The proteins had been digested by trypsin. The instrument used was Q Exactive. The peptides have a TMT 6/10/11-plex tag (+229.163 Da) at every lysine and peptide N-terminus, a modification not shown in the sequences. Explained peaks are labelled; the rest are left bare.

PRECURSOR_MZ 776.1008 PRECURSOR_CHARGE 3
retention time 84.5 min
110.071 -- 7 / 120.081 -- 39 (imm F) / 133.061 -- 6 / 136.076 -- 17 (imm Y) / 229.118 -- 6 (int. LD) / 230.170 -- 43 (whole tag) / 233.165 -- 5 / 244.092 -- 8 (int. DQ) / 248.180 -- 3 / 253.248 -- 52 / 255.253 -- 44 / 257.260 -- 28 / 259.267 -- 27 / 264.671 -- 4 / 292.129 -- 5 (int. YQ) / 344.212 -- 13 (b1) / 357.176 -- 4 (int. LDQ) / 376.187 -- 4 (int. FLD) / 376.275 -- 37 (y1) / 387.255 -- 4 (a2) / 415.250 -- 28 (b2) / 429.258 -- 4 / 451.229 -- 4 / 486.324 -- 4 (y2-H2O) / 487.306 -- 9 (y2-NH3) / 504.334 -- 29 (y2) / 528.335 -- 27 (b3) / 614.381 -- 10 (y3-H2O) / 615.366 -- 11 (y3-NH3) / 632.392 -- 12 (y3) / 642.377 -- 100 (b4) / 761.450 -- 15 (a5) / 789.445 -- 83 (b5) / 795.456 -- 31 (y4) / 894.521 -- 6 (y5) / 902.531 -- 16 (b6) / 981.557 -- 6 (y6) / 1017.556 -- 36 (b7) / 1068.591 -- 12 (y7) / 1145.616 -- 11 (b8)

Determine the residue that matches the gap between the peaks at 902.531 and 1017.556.
The gap amounts to 115.025; the matching residue is aspartate (D) at residue mass 115.027.

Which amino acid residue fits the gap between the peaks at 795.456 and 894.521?
For a gap of 99.065, the match is valine (V), with residue mass 99.068.

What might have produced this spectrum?
NALNFLDQLSSVYQQK
Probability: 0.99